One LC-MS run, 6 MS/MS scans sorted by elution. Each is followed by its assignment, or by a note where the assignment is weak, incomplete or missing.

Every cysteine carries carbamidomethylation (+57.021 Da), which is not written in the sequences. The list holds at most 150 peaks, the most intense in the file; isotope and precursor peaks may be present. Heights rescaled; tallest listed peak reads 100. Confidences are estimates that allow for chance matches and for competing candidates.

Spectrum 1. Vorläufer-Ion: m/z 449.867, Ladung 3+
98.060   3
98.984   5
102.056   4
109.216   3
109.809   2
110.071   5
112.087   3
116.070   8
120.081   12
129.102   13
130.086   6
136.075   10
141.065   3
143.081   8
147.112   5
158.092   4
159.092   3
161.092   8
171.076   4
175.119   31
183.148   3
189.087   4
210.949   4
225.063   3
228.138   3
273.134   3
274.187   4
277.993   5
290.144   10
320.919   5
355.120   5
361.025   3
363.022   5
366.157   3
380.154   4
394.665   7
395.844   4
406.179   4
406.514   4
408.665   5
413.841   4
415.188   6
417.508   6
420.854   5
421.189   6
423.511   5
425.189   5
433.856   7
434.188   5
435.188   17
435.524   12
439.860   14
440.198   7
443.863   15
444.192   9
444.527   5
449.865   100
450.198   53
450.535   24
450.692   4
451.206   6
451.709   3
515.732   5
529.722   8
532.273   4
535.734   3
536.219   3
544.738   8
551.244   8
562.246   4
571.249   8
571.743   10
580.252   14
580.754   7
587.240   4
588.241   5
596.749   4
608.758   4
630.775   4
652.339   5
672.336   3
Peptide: not identified

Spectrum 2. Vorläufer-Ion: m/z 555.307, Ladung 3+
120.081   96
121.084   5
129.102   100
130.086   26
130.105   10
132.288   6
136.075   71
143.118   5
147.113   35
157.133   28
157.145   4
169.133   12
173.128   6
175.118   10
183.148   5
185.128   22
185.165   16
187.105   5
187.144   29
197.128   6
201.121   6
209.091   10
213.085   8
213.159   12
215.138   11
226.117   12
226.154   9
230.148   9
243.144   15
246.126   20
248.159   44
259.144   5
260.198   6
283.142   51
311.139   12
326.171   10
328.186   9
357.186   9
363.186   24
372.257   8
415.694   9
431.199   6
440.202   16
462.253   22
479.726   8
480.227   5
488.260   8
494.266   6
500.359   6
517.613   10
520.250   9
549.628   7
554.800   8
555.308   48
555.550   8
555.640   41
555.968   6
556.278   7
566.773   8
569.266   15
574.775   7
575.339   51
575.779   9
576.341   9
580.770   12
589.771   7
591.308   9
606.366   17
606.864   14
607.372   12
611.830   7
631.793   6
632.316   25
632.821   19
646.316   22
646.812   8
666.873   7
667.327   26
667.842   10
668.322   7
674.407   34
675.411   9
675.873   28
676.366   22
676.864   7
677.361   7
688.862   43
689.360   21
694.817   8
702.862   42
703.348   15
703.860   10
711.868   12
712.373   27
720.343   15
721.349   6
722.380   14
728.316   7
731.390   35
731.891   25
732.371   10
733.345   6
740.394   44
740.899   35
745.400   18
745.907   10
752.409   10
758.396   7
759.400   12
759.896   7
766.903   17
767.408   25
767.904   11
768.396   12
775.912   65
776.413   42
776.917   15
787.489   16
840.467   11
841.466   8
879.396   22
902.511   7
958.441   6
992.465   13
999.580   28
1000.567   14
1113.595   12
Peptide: LAEGIKNGVGNSILIK with a calcium ion in place of two protons (+37.947 Da) (unlocalised)
ID confidence: 40%
Runners-up: n/a
Ions assigned:
* 129.102 = y1-H2O
* 130.086 = y1-NH3
* 130.105 = y1-H2O 13C
* 147.113 = y1
* 157.133 = a2
* 185.128 = b2
* 187.144 = y3++
* 260.198 = y2
* 517.613 = y15+++
* 549.628 = precursor-NH3+++
* 555.308 = precursor+++
* 555.640 = precursor+++ 13C
* 580.770 = b12-H2O++
* 589.771 = b12++
* 646.316 = b13++
* 702.862 = b14++
* 731.390 = y14-H2O++
* 731.891 = y14-H2O++ 13C
* 740.394 = y14++
* 740.899 = y14++ 13C
* 759.400 = b15++
* 759.896 = b15++ 13C
* 766.903 = y15-H2O++
* 767.408 = y15-H2O++ 13C
* 767.904 = y15-H2O++ 13C2
* 775.912 = y15++
* 776.413 = y15++ 13C
* 776.917 = y15++ 13C2

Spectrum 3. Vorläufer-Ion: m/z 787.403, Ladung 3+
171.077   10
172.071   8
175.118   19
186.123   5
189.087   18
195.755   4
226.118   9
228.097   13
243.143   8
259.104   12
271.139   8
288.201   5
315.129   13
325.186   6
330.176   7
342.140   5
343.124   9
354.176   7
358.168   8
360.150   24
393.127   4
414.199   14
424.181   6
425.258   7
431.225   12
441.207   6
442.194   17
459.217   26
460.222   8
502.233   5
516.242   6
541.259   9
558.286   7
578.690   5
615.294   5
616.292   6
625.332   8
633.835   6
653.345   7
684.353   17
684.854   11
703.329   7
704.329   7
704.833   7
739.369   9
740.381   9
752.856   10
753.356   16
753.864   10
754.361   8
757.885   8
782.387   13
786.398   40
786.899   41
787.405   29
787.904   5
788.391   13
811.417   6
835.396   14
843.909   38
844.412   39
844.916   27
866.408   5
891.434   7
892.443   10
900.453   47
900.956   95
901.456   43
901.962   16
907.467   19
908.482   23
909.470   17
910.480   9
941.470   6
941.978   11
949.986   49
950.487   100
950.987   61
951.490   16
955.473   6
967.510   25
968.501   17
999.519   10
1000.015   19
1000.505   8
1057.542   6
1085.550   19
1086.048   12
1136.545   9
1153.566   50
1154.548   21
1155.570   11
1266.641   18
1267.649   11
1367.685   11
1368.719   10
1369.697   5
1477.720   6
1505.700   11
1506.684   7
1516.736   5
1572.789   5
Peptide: TSGNVVIDGFTLGEGKENNHIR picked at isotope +3
ID confidence: 99%
Runners-up: n/a
Ions assigned:
* 171.077 = b2-H2O
* 172.071 = int(GN)
* 175.118 = y1
* 186.123 = int(GK)
* 189.087 = b2
* 228.097 = b3-H2O
* 259.104 = int(SGN)
* 271.139 = int(GNV)
* 288.201 = y2
* 342.140 = b4-H2O
* 343.124 = b4-NH3
* 358.168 = int(SGNV)
* 360.150 = b4
* 425.258 = y3
* 431.225 = a5
* 441.207 = b5-H2O
* 442.194 = b5-NH3
* 459.217 = b5
* 460.222 = b5 13C
* 541.259 = b6-NH3
* 558.286 = b6
* 633.835 = y11++
* 653.345 = y5
* 684.353 = y12++
* 684.854 = y12++ 13C
* 757.885 = y13++
* 782.387 = y6
* 786.398 = precursor+++
* 835.396 = y15-NH3++
* 843.909 = y15++
* 844.412 = y15++ 13C
* 844.916 = y15++ 13C2
* 900.453 = y16++
* 900.956 = y16++ 13C
* 901.456 = y16++ 13C2
* 901.962 = y16++ 13C3
* 941.470 = y17-NH3++
* 941.978 = y17-NH3++ 13C
* 949.986 = y17++
* 950.487 = y17++ 13C
* 950.987 = y17++ 13C2
* 951.490 = y17++ 13C3
* 967.510 = y8
* 999.519 = y18++
* 1000.015 = y18++ 13C
* 1136.545 = y10-NH3
* 1153.566 = y10
* 1266.641 = y11
* 1267.649 = y11 13C
* 1367.685 = y12

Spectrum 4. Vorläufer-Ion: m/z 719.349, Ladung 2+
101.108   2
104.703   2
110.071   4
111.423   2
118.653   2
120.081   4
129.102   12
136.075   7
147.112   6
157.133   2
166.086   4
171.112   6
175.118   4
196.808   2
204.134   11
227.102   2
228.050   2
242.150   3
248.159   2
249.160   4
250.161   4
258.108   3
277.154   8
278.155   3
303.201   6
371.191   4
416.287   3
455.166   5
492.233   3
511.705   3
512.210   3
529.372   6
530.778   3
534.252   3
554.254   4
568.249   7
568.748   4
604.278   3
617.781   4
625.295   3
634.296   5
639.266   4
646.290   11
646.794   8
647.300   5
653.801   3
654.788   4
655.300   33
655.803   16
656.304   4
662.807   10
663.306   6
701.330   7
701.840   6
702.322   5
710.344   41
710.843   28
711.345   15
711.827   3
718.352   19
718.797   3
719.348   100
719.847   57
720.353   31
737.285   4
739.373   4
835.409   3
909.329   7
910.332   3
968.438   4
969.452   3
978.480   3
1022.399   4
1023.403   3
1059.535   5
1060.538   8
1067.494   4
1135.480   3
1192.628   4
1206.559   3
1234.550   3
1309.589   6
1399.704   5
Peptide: IGAEVNDGDLLVGK, carrying a calcium ion in place of two protons (+37.947 Da) at an undetermined site
ID confidence: 90%
Runners-up: n/a
Ions assigned:
* 101.108 = immonium K
* 129.102 = y1-H2O
* 147.112 = y1
* 171.112 = b2
* 204.134 = y2
* 242.150 = b3
* 258.108 = int(GAE)
* 303.201 = y3
* 371.191 = b4
* 416.287 = y4
* 529.372 = y5
* 534.252 = y10++
* 625.295 = y12-H2O++
* 634.296 = y12++
* 653.801 = y13-H2O++
* 662.807 = y13++
* 663.306 = y13++ 13C
* 710.344 = precursor-H2O++
* 710.843 = precursor-H2O++ 13C
* 711.345 = precursor-H2O++ 13C2
* 719.348 = precursor++
* 719.847 = precursor++ 13C
* 720.353 = precursor++ 13C2
* 737.285 = b7
* 909.329 = b9
* 910.332 = b9 13C
* 968.438 = y9
* 1022.399 = b10
* 1023.403 = b10 13C
* 1067.494 = y10
* 1135.480 = b11
* 1206.559 = a12
* 1234.550 = b12

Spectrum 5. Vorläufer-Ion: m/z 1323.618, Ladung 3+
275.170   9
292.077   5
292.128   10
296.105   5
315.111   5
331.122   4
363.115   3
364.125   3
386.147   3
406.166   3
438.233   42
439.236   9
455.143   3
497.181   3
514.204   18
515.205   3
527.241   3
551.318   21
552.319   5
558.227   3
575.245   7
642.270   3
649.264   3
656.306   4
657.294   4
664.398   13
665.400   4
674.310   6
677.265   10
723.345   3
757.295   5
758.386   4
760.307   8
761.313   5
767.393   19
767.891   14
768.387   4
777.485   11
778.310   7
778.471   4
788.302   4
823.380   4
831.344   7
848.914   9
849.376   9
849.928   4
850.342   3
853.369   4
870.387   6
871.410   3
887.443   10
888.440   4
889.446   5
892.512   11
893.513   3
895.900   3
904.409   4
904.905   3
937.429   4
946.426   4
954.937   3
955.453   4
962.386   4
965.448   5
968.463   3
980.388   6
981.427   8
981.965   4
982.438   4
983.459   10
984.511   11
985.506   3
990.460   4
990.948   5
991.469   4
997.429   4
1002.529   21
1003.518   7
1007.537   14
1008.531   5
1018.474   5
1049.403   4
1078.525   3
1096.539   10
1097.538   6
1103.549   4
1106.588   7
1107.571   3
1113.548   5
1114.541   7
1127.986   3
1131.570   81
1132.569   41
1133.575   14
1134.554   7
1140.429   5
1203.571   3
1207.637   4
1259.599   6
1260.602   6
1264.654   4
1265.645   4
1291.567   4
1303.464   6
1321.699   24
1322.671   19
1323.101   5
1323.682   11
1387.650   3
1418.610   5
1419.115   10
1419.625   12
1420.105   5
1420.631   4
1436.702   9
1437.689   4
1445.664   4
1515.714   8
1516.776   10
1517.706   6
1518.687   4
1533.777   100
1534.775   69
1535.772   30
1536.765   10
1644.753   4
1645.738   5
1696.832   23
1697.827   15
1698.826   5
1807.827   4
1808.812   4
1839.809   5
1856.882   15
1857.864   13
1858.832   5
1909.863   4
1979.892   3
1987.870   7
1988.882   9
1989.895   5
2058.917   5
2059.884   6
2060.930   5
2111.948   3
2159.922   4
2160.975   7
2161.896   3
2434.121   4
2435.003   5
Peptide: LMTNDVSKLEPGCAQYTAMCYPDGGTVDDLLIYQK picked at isotope +2
ID confidence: 98%
Runners-up: n/a
Ions assigned:
* 275.170 = y2
* 292.077 = int(MC)
* 292.128 = int(QY)
* 315.111 = int(PGC)
* 331.122 = int(TND)
* 363.115 = int(AMC)
* 386.147 = int(PGCA)
* 438.233 = y3
* 439.236 = y3 13C
* 455.143 = int(MCY)
* 514.204 = int(PGCAQ)
* 515.205 = int(PGCAQ) 13C
* 527.241 = int(PDGGTV)
* 551.318 = y4
* 552.319 = y4 13C
* 558.227 = b5-NH3
* 575.245 = b5
* 656.306 = b6-H2O
* 657.294 = b6-NH3
* 664.398 = y5
* 665.400 = y5 13C
* 674.310 = b6
* 677.265 = int(PGCAQY)
* 723.345 = b13++
* 758.386 = y14-H2O++
* 767.393 = y14++
* 767.891 = y14++ 13C
* 768.387 = y14++ 13C2
* 777.485 = y6
* 848.914 = y15++
* 889.446 = b8
* 892.512 = y7
* 893.513 = y7 13C
* 895.900 = b16-NH3++
* 904.409 = b16++
* 904.905 = b16++ 13C
* 946.426 = b17-NH3++
* 954.937 = b17++
* 981.965 = b18-NH3++
* 984.511 = b9-H2O
* 985.506 = b9-H2O 13C
* 990.460 = b18++
* 1002.529 = b9
* 1007.537 = y8
* 1106.588 = y9
* 1113.548 = b10-H2O
* 1114.541 = b10-NH3
* 1131.570 = b10
* 1132.569 = b10 13C
* 1133.575 = b10 13C2
* 1207.637 = y10
* 1264.654 = y11
* 1321.699 = y12
* 1418.610 = y25++
* 1419.115 = y25++ 13C
* 1419.625 = y25++ 13C2
* 1436.702 = y13
* 1445.664 = b13
* 1516.776 = y14-NH3
* 1533.777 = y14
* 1534.775 = y14 13C
* 1535.772 = y14 13C2
* 1536.765 = y14 13C3
* 1644.753 = b15
* 1696.832 = y15
* 1697.827 = y15 13C
* 1698.826 = y15 13C2
* 1807.827 = b16
* 1839.809 = y16-NH3
* 1856.882 = y16
* 1979.892 = b18
* 1987.870 = y17
* 1988.882 = y17 13C
* 1989.895 = y17 13C2
* 2058.917 = y18
* 2434.121 = y21-NH3

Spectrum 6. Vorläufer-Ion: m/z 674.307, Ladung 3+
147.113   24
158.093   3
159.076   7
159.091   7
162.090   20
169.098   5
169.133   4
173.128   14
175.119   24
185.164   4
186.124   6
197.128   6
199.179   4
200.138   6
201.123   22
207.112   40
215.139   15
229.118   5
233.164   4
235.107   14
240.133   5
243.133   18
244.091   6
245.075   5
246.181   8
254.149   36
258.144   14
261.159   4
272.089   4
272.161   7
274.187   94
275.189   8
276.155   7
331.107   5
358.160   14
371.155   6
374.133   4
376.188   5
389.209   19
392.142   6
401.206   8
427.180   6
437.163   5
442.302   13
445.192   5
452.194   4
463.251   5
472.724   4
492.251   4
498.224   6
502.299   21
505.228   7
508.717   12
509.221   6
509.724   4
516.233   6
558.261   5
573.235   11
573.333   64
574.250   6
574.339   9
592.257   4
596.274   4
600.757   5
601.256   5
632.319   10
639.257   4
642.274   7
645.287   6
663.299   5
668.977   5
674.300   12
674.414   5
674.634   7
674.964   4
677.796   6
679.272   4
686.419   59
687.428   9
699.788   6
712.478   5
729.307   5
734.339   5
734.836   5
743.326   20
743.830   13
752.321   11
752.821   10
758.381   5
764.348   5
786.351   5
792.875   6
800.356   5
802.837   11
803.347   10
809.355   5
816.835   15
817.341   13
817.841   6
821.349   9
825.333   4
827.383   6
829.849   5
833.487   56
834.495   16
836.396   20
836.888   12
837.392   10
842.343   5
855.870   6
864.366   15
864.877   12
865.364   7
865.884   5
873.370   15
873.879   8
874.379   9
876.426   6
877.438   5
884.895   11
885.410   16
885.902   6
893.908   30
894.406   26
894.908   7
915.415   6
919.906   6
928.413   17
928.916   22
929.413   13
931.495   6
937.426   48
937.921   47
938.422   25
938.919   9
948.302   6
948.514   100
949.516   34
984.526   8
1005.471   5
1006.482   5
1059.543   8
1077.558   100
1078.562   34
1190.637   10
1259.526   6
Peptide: FSDSVLLTDEMINEIEK with a calcium ion in place of two protons (+37.947 Da) (unlocalised)
ID confidence: 90%
Runners-up: n/a
Ions assigned:
* 147.113 = y1
* 207.112 = a2
* 235.107 = b2
* 258.144 = y2-H2O
* 276.155 = y2
* 437.163 = b4
* 596.274 = y15+++
* 632.319 = y5
* 677.796 = y11-H2O++
* 734.339 = y12-H2O++
* 734.836 = y12-H2O++ 13C
* 792.875 = y13++
* 827.383 = y14-H2O++
* 836.396 = y14++
* 884.895 = y15-H2O++
* 885.410 = y15-NH3++
* 893.908 = y15++
* 894.406 = y15++ 13C
* 894.908 = y15++ 13C2
* 928.413 = y16-H2O++
* 928.916 = y16-NH3++
* 929.413 = y16-NH3++ 13C
* 937.426 = y16++
* 937.921 = y16++ 13C
* 938.422 = y16++ 13C2
* 938.919 = y16++ 13C3
* 1259.526 = y10

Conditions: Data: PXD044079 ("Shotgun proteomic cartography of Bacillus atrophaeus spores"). Material from Bacillus atrophaeus ATCC 9372 was analysed. Sample conditions: strain: ATCC 9372; material: spores; extract: SDS-PAGE single band, trypsin digest. Protease used: trypsin. Mass spectrometer used: Q Exactive HF.